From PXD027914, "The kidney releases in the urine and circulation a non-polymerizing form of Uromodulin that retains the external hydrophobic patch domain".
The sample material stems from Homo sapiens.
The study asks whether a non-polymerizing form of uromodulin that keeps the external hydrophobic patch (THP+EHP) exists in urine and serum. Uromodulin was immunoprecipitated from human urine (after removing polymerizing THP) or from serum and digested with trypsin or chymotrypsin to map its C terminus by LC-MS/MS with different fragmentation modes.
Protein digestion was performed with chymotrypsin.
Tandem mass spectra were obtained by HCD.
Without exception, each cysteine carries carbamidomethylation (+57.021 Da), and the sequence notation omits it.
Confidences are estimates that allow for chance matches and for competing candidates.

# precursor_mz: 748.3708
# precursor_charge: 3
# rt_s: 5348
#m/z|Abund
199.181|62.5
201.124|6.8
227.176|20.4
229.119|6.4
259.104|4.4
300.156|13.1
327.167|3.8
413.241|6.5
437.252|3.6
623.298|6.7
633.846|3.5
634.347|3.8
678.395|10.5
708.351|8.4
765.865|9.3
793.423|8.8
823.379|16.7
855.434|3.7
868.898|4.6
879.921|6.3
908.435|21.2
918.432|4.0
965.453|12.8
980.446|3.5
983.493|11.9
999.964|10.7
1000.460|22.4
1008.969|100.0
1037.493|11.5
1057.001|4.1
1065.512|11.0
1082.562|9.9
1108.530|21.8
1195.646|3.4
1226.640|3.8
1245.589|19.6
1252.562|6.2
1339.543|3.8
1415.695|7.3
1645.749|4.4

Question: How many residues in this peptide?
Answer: Residue count: 20.

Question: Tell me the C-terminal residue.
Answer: Tyrosine (Y).

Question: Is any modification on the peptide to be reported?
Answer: No modification to report.

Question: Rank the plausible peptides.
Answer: IISNGIDDGLHAEDDQLRVY
Chance of being right: 0.99
Lower-ranked matches: n/a

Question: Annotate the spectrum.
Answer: {"y18²⁺": 1008.969, "a2": 199.181, "y18-NH3²⁺": 1000.460, "y9": 1108.530, "b2": 227.176, "y10": 1245.589, "y14²⁺": 823.379, "y17²⁺": 965.453, "y8": 1037.493, "y19²⁺": 1065.512, "y18-H2O²⁺": 999.964, "y5": 678.395, "y13²⁺": 765.865, "y6": 793.423, "y12²⁺": 708.351, "y12": 1415.695, "int(IS)": 201.124, "y10²⁺": 623.298, "y15²⁺": 879.921, "y14": 1645.749, "int(SNG)": 259.104, "y19-NH3²⁺": 1057.001, "y3": 437.252}
Another precursor seems to contribute: DIALVQEVRDSHL, charge 2, m/z 747.90; its peaks: b2 229.119, b3 300.156, b4 413.241, y7 855.434, y8 983.493, y9 1082.562, y10 1195.646, b11 1226.640